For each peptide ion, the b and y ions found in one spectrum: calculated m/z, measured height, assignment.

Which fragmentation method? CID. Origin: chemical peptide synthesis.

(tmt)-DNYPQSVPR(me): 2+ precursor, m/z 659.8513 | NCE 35
[
- 189.135[20] y1
- 286.187[150] y2
- 345.197[340] b1
- 385.256[50] y3
- 430.735[80] y7^2
- 459.240[390] b2
- 472.288[70] y4
- 600.346[40] y5
- 622.303[1000] b3
- 697.399[880] y6
- 719.356[40] b4
- 847.415[170] b5
- 860.462[320] y7
- 934.447[310] b6
- 974.505[690] y8
- 1033.515[790] b7
- 1130.568[60] b8
]

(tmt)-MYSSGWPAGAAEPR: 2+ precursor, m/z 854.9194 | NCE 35
[
- 272.172[390] y2
- 361.211[250] b1
- 401.214[20] y3
- 472.251[40] y4
- 477.743[20] y9^2
- 506.254[30] y10^2
- 524.274[250] b2
- 543.289[40] y5
- 593.286[40] y12^2
- 600.310[110] y6
- 611.306[180] b3
- 671.347[80] y7
- 674.818[20] y13^2
- 698.338[160] b4
- 755.360[420] b5
- 768.400[1000] y8
- 941.439[900] b6
- 954.479[160] y9
- 1011.501[270] y10
- 1038.492[40] b7
- 1098.533[250] y11
- 1109.529[160] b8
- 1166.550[60] b9
- 1185.565[390] y12
- 1237.587[150] b10
- 1308.624[140] b11
- 1348.628[430] y13
- 1437.667[800] b12
- 1534.720[60] b13
]

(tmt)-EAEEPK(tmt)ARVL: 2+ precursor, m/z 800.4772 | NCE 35
[
- 359.213[210] b1
- 387.271[30] y3
- 430.250[130] b2
- 456.813[170] y6^2
- 458.309[50] y4
- 521.335[170] y7^2
- 559.292[450] b3
- 571.827[30] b6^2
- 585.856[30] y8^2
- 607.345[60] b7^2
- 621.374[500] y9^2
- 685.396[600] b8^2
- 688.335[720] b4
- 734.930[340] b9^2
- 785.388[30] b5
- 815.566[20] y5
- 912.619[1000] y6
- 1041.662[310] y7
- 1142.646[50] b6
- 1170.704[120] y8
- 1213.683[30] b7
- 1241.741[260] y9
]

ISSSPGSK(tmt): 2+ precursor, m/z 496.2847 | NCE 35
[
- 201.123[70] b2
- 309.195[470] y4^2
- 352.711[120] y5^2
- 375.187[110] b4
- 376.276[90] y1
- 396.227[50] y6^2
- 439.743[70] y7^2
- 463.308[60] y2
- 472.240[20] b5
- 520.329[110] y3
- 616.294[50] b7
- 617.382[1000] y4
- 704.414[50] y5
- 791.446[80] y6
- 878.478[20] y7
]